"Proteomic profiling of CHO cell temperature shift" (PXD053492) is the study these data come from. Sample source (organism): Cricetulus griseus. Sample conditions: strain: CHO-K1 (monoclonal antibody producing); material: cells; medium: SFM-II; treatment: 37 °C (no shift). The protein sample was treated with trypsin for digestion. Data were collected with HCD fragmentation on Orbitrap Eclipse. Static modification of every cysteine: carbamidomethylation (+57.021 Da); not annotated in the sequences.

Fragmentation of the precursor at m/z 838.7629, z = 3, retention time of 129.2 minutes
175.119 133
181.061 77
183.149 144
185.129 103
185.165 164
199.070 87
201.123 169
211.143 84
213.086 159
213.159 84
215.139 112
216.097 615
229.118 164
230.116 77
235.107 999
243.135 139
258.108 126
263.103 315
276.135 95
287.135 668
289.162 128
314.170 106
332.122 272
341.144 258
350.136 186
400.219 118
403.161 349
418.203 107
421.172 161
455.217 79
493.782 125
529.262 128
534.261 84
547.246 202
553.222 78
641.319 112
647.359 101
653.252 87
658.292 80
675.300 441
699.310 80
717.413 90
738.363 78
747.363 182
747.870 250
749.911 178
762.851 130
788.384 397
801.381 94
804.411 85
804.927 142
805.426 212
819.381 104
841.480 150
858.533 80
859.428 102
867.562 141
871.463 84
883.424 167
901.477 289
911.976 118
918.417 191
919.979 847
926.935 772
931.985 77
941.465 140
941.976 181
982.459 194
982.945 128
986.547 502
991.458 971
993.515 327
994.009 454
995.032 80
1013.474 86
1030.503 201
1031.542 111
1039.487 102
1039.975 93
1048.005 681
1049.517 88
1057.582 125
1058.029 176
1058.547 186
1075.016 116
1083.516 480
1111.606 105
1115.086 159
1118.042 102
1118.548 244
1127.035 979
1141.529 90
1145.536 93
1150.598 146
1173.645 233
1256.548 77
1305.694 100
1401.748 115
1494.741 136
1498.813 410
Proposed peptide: SQALEFPDQPDIAEDLKDLITR
Conf.: 0.99
Modified residues: none
Molecular formula: C110H176N28O39
Monoisotopic mass: 2513.2649 Da
Error: +0.8 ppm
Share of listed intensity explained: 26%
Measured neutral mass: 2513.267 Da
Residues the ladder does not order: S1-Q2, P7-Q9, D11-I12, A13-D15, L16-T21
Annotation:
| m/z | ion |
|---|---|
| 175.119 | y1 |
| 858.533 | y7 |
| 1173.645 | y10 |
| 1401.748 | y12 |
| 1498.813 | y13 |
| 749.911 | y13²⁺ |
| 919.979 | y16²⁺ |
| 993.515 | y17²⁺ |
| 1058.029 | y18²⁺ |
| 216.097 | b2 |
| 287.135 | b3 |
| 400.219 | b4 |
| 529.262 | b5 |
| 804.927 | y14-H2O²⁺ |
| 805.426 | y14-NH3²⁺ |
| 1049.517 | y18-NH3²⁺ |
| 199.070 | b2-NH3 |
| 314.170 | internal ALE |
| 341.144 | internal PDQ |
| 553.222 | internal PDQPD |
| 994.009 | y17²⁺ iso1 |